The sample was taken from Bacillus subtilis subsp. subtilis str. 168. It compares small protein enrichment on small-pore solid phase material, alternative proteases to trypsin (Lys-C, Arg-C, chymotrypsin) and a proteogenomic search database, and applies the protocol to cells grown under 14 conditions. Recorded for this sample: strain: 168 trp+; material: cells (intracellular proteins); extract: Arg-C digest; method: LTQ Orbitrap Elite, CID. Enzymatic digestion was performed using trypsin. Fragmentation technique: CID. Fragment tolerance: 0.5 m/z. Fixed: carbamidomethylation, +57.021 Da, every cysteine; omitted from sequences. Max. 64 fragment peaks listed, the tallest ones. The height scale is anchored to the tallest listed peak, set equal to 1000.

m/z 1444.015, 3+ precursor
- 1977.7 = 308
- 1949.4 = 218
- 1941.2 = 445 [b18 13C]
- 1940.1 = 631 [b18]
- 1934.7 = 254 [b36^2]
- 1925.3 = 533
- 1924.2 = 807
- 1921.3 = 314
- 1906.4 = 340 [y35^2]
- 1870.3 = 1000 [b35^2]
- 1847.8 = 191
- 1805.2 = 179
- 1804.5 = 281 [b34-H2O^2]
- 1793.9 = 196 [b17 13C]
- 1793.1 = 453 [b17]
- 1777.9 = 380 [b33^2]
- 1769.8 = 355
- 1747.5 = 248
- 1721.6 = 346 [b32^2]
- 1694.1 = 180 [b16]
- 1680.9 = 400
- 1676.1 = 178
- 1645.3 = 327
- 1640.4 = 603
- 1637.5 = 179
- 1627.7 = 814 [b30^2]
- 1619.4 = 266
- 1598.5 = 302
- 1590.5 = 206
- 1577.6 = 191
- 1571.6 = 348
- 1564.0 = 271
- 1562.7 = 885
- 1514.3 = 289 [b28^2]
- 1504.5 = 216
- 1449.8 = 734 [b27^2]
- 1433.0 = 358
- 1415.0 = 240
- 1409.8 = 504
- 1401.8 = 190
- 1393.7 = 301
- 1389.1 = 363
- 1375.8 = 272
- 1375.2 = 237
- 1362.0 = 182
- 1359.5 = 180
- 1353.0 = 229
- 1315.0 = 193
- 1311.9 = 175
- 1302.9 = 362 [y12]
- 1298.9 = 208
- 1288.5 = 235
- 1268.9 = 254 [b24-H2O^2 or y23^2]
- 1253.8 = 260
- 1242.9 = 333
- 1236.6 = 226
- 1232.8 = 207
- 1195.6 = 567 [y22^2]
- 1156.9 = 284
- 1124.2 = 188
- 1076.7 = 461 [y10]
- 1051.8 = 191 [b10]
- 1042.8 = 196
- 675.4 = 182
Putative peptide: TTDVTGIIHLPEGVEMVM[+15.9949]PGDN[+0.9840]TEMNVELISTIAIEEGTR at M+1
Conf.: 70%
Runners-up: TTDVTGIIHLPEGVEMVM[+15.9949]PGDNTEMN[+0.9840]VELISTIAIEEGTR at M+1 (confidence 10%); other (confidence 20%)
Neutral mass: 4329.023 Da (M+1 peak)